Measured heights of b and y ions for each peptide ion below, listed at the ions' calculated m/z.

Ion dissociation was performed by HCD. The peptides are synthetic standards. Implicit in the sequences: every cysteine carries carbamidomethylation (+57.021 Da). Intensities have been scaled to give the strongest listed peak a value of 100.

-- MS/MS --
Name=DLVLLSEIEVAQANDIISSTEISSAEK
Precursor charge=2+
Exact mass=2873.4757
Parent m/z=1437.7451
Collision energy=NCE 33
1) 229.118 34 <b2>
2) 328.187 100 <b3>
3) 441.271 59 <b4>
4) 521.257 65 <y5>
5) 554.355 41 <b5>
6) 770.429 29 <b7>
7) 1038.495 53 <y10>
8) 1151.579 35 <y11>
9) 1763.866 27 <y17>

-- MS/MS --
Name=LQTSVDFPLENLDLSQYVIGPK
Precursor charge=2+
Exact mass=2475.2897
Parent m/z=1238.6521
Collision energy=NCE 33
1) 147.113 10 <y1>
2) 242.150 100 <b2>
3) 244.166 24 <y2>
4) 301.187 70 <y3>
5) 343.198 30 <b3>
6) 414.271 52 <y4>
7) 430.230 9 <b4>
8) 513.340 28 <y5>
9) 644.325 7 <b6>
10) 676.403 31 <y6>
11) 791.393 5 <b7>
12) 804.461 16 <y7>
13) 843.459 8 <y15^2+>
14) 891.493 50 <y8>
15) 1004.578 40 <y9>
16) 1119.604 35 <y10>
17) 1232.688 20 <y11>
18) 1346.731 34 <y12>
19) 1475.774 24 <y13>
20) 1588.858 11 <y14>
21) 1685.911 85 <y15>
22) 1832.979 13 <y16>
23) 1948.006 11 <y17>

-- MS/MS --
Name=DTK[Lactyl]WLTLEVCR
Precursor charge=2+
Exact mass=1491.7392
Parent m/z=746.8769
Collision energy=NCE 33
1) 175.119 100 <y1>
2) 217.082 6 <b2>
3) 417.198 90 <b3>
4) 603.277 15 <b4>
5) 638.840 6 <y9^2+>
6) 716.361 11 <b5>
7) 817.409 6 <b6>
8) 1059.536 11 <b8>
9) 1076.556 19 <y8>

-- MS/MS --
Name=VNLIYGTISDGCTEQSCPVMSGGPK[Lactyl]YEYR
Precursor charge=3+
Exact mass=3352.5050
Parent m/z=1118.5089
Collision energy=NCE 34
1) 175.119 64 <y1>
2) 214.119 95 <b2>
3) 327.203 100 <b3>
4) 338.182 44 <y2>
5) 440.287 27 <b4>
6) 467.225 29 <y3>
7) 927.457 28 <y6>
8) 984.479 32 <y7>
9) 1041.500 62 <y8>
10) 1128.532 96 <y9>
11) 1259.573 62 <y10>
12) 1455.694 84 <y12>

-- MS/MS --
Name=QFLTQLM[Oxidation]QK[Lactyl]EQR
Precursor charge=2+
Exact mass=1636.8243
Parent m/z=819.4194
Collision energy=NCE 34
1) 175.119 100 <y1>
2) 276.134 58 <b2>
3) 303.178 56 <y2>
4) 389.218 47 <b3>
5) 432.220 39 <y3>
6) 490.266 9 <b4>
7) 510.761 11 <y7^2+>
8) 632.336 40 <y4>
9) 760.395 58 <y5>
10) 907.430 54 <y6>
11) 1020.514 50 <y7>
12) 1148.573 30 <y8>
13) 1249.620 54 <y9>
14) 1362.705 36 <y10>

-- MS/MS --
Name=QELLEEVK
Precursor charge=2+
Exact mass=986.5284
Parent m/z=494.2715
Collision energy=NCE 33
1) 147.113 75 <y1>
2) 246.181 85 <y2>
3) 258.108 21 <b2>
4) 309.179 5 <y5^2+>
5) 365.721 4 <y6^2+>
6) 371.193 8 <b3>
7) 375.224 25 <y3>
8) 504.266 93 <y4>
9) 613.319 1 <b5>
10) 617.350 100 <y5>
11) 730.435 66 <y6>
12) 742.362 1 <b6>
13) 859.477 10 <y7>

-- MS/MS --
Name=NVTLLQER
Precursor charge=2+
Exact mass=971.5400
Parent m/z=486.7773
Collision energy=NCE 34
1) 175.119 16 <y1>
2) 214.119 41 <b2>
3) 315.166 3 <b3>
4) 429.756 1 <y7^2+>
5) 658.388 5 <y5>
6) 759.436 100 <y6>
7) 858.504 16 <y7>

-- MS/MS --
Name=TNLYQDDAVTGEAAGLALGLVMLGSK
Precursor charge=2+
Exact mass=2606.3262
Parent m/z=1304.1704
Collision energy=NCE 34
1) 147.113 28 <y1>
2) 216.098 100 <b2>
3) 291.166 46 <y3>
4) 329.182 72 <b3>
5) 535.291 52 <y5>
6) 804.465 44 <y8>
7) 917.549 61 <y9>
8) 1158.692 40 <y12>

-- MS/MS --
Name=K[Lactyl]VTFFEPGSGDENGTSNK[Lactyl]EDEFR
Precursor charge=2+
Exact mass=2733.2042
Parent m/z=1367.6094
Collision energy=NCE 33
1) 175.119 73 <y1>
2) 300.192 70 <b2>
3) 401.239 100 <b3>
4) 955.904 74 <y17^2+>
5) 1096.491 55 <y8>
6) 1910.800 91 <y17>

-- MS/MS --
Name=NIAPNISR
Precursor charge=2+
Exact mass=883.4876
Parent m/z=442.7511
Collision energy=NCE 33
1) 175.119 14 <y1>
2) 228.134 32 <b2>
3) 262.151 4 <y2>
4) 293.669 16 <y5^2+>
5) 299.171 10 <b3>
6) 329.188 2 <y6^2+>
7) 375.235 4 <y3>
8) 396.224 2 <b4>
9) 489.278 9 <y4>
10) 586.331 89 <y5>
11) 657.368 100 <y6>
12) 770.452 2 <y7>